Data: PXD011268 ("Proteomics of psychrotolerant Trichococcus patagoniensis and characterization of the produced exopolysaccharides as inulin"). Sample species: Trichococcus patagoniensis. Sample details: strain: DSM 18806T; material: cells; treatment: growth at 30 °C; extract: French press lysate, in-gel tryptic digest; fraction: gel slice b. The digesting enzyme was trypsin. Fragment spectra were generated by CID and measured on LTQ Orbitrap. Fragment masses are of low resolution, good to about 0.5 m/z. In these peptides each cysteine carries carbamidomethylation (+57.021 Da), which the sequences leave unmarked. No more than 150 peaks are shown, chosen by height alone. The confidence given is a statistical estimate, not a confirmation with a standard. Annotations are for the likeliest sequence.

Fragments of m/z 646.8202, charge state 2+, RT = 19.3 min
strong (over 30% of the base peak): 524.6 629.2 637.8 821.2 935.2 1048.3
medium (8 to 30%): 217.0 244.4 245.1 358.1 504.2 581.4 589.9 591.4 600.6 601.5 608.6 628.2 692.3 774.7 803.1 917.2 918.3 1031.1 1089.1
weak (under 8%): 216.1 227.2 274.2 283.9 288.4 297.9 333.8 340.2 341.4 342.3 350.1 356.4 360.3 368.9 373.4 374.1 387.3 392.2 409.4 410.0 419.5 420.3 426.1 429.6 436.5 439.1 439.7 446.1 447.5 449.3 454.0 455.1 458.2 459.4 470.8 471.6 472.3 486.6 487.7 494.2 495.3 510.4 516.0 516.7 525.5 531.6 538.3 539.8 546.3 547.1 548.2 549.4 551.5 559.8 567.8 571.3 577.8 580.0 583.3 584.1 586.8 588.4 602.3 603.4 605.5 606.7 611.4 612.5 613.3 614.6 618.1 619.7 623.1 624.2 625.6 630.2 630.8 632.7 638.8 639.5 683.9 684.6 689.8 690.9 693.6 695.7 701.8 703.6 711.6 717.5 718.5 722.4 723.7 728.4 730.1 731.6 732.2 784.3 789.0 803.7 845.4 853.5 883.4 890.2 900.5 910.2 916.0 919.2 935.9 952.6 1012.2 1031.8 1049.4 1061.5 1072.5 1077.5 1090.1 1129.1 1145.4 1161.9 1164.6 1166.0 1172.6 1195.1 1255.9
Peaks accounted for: y4 at 504.2 | y5 at 591.4 | y6 at 692.3 | y7 at 821.2 | y8 at 935.2 | y9 at 1048.3 | y9(2+) at 524.6 | y10(2+) at 581.4 | b2 at 245.1 | b3 at 358.1 | b4 at 472.3 | y8-18 at 917.2 | b3-18 at 340.2 | b4-17 at 455.1 | b5-18 at 583.3 | a2 at 217.0 | parent-18(2+) at 637.8 | y8-18 M+1 at 918.3 | y9 M+1 at 1049.4
Plausible peptides:
  MILNETSYHGK: very strong
Modified residues: none
Formula: C56H89N15O18S
Error: +2.1 ppm
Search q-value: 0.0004
Protein match: Lactaldehyde reductase (C8U37_110110, A0A2T5IK45)
Residues: 5-15
Organism: Trichococcus patagoniensis